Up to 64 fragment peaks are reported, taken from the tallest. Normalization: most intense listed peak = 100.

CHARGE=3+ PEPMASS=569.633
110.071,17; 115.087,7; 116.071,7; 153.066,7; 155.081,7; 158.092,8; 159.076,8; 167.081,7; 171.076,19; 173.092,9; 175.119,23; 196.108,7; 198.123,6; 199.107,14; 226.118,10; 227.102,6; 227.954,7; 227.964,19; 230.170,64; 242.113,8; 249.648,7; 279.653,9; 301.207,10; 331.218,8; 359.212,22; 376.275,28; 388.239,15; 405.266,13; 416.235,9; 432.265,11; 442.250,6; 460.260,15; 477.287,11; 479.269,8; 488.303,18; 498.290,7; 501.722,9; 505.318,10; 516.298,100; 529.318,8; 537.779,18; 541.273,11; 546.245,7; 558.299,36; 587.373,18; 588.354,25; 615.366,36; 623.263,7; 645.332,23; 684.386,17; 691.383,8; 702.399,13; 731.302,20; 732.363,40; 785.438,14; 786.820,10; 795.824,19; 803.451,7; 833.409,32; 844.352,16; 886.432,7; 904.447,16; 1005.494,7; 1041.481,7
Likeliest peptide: [TMT6plex]-ASQVSTATSSPQASR
Certainty: 99%
Modifications: a TMT 6/10/11-plex tag on the N-terminus
Elemental formula: C66[13C]4H120N21[15N]O27
Monoisotopic mass: 1705.8798 Da
Share of listed intensity explained: 57%
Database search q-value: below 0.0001
Source protein: GM03419p (Cip4, Q95SC6)
Position in protein: 45-59
Protein's organism: Drosophila melanogaster
Measured neutral mass: 1705.877 Da
Order not fixed by the main ion series: P11-S14
Peak labels: 155.081: int(TA-H2O), 158.092: y1-NH3, 159.076: int(AS), 173.092: int(TA), 175.119: y1, 198.123: int(PQ-CO), 226.118: int(PQ), 230.170: tag ion, 279.653: y5²⁺, 301.207: b1, 388.239: b2, 488.303: a3, 498.290: b3-H2O, 516.298: b3, 541.273: y5-NH3, 558.299: y5, 587.373: a4, 615.366: b4, 645.332: y6, 684.386: b5-H2O, 702.399: b5, 732.363: y7, 785.438: b6-H2O, 803.451: b6, 833.409: y8, 886.432: y9-H2O, 904.447: y9, 1005.494: y10

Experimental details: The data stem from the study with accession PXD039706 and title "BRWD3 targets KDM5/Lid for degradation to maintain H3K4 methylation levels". The sample was sourced from Drosophila melanogaster. The sample: material: embryos; time: 18-24 h after egg laying; extract: anti-HA immunoprecipitation; mixed conditions: BRWD3-HA IP and Oregon-R control IP, 3 replicates each. The peptides result from digestion with trypsin. Spectra were acquired by HCD fragmentation; the instrument was Orbitrap Fusion.